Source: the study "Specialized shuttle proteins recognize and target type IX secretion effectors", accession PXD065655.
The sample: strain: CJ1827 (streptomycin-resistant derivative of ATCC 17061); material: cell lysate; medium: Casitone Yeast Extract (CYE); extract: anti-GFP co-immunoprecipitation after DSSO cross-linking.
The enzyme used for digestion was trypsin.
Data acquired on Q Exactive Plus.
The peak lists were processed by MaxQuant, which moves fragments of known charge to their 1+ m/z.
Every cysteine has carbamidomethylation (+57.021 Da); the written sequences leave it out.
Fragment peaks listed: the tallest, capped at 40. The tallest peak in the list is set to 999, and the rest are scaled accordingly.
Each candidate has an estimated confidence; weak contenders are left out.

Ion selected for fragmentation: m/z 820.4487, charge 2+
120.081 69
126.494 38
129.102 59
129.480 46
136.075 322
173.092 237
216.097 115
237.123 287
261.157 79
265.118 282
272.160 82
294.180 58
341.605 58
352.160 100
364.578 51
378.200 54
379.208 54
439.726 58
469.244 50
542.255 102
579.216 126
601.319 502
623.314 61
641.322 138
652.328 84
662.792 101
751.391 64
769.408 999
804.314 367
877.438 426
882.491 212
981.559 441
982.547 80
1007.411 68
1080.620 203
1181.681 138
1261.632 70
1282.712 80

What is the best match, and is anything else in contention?
1. TAANTTVVLPAPVEEK	confident

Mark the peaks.
769.408 y7; 601.319 y5; 981.559 y9; 173.092 b2; 882.491 y8; 1080.620 y10; 641.322 b7-18; 1181.681 y11; 216.097 int. NT; 542.255 b6-18; 1282.712 y12; 751.391 y7-18; 129.102 y1-18